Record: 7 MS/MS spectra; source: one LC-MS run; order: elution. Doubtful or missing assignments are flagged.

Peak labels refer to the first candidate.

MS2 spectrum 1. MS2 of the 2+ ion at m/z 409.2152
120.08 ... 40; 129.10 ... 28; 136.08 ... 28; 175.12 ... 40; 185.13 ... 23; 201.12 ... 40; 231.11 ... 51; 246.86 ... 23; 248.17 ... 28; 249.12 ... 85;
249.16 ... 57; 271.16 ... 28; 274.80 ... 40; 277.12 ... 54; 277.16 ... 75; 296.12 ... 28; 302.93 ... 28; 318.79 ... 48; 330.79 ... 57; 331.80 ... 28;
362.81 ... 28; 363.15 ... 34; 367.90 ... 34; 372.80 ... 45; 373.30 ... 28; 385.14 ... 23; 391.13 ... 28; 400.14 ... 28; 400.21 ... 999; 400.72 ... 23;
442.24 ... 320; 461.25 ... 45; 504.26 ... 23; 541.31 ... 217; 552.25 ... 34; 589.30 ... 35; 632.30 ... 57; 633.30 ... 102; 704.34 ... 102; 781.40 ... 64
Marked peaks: -
Interpretation: none found
Precursor neutral mass: 816.416 Da

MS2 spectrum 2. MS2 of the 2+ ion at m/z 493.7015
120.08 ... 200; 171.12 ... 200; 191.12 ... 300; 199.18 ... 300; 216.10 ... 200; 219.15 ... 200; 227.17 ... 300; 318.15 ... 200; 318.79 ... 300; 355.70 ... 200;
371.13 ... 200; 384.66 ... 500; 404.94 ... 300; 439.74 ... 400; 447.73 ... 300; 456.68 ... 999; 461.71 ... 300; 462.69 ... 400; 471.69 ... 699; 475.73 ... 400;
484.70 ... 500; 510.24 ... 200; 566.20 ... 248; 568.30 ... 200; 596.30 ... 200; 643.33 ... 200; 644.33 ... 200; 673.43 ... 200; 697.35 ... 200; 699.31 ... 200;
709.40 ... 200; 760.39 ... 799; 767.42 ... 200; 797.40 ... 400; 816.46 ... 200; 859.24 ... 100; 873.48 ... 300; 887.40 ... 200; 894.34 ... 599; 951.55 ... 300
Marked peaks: -
Interpretation: not identified
Precursor neutral mass: 985.388 Da

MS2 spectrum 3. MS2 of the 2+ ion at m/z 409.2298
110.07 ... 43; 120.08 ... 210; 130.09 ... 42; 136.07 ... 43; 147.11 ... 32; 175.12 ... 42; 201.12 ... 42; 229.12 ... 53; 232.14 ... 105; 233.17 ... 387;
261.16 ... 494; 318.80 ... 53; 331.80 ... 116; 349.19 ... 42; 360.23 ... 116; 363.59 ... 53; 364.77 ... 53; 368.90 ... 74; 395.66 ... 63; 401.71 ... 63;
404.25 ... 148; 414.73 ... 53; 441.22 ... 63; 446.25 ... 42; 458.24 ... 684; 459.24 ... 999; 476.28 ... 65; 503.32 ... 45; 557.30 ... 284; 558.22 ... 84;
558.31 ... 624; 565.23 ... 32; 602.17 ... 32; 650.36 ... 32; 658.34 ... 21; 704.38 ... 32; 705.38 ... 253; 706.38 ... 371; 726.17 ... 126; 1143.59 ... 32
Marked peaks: -
Interpretation: no confident match
Precursor neutral mass: 816.445 Da

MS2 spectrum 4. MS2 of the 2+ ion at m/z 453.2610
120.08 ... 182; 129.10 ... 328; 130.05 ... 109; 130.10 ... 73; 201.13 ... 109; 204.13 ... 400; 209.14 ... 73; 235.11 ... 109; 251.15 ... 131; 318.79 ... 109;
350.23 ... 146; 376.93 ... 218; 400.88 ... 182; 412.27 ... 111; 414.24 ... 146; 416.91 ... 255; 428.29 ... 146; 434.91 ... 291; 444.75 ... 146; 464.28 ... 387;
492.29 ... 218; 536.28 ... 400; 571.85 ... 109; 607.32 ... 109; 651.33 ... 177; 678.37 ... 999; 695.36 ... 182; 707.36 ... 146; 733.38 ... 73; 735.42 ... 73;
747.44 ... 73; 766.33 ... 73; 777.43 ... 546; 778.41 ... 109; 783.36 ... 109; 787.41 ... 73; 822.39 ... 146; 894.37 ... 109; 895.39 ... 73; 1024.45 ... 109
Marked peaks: 492.29 (y4), 607.32 (y5 +D), 678.37 (y6 +A), 777.43 (y7 +V), 414.24 (b4), 444.75 (p-17(2+)), 120.08 (immonium F)
Interpretation: KVADFLGR (prob. 0.70)
Precursor neutral mass: 904.507 Da

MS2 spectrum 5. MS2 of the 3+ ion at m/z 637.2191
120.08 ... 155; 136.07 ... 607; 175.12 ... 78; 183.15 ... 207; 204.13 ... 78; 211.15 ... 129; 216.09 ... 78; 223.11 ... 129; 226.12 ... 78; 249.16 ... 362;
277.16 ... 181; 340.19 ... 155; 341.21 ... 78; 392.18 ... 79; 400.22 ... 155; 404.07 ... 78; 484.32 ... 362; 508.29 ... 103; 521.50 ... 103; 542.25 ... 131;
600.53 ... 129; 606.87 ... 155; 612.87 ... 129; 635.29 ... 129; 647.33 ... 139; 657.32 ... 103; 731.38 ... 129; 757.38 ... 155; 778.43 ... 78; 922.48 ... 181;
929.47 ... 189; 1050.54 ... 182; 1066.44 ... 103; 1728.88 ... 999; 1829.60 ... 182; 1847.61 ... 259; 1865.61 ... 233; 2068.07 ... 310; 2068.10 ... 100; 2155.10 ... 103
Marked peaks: -
Interpretation: none found
Precursor neutral mass: 1908.635 Da

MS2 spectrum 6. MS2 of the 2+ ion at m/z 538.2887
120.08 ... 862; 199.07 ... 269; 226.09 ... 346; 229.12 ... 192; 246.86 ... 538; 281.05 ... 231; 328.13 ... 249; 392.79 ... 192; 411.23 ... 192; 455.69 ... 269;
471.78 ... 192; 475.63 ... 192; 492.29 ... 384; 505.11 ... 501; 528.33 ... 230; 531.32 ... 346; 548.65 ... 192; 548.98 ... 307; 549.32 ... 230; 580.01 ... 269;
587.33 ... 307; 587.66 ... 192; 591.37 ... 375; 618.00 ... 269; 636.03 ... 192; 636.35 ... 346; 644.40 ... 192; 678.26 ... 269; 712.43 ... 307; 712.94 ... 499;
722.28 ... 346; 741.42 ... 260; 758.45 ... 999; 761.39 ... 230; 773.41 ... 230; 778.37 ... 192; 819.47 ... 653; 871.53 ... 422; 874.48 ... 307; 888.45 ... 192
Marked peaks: -
Interpretation: no peptide assigned
Precursor neutral mass: 1074.563 Da

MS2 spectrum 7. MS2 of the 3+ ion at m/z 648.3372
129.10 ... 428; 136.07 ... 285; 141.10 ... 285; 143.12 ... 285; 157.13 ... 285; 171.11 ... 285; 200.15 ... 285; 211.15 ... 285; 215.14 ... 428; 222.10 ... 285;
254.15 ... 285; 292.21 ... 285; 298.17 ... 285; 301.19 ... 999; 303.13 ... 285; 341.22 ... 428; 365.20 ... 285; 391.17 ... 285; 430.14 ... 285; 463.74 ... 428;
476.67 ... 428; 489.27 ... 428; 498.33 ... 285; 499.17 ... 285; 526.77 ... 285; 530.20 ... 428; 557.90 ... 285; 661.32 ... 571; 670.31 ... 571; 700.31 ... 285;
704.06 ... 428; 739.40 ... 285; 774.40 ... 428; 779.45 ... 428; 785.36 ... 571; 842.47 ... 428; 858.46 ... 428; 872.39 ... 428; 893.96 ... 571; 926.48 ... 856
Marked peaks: 301.19 (y3 +PGK), 926.48 (y8), 463.74 (y8(2+)), 893.96 (y16(2+)), 254.15 (b3 +GVP), 129.10 (a2), 661.32 (internal PSLFTD)
Interpretation: GVPSLFTDLSPLYDHPGK (prob. 0.55)
Precursor neutral mass: 1941.990 Da

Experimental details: The analysed material came from Actinidia chinensis. Sample conditions: material: extracellular vesicles from pollen; treatment: germinated pollen; medium: germination medium (10% sucrose, boric acid, calcium nitrate). Digest: trypsin. Instrument of acquisition: TripleTOF 6600.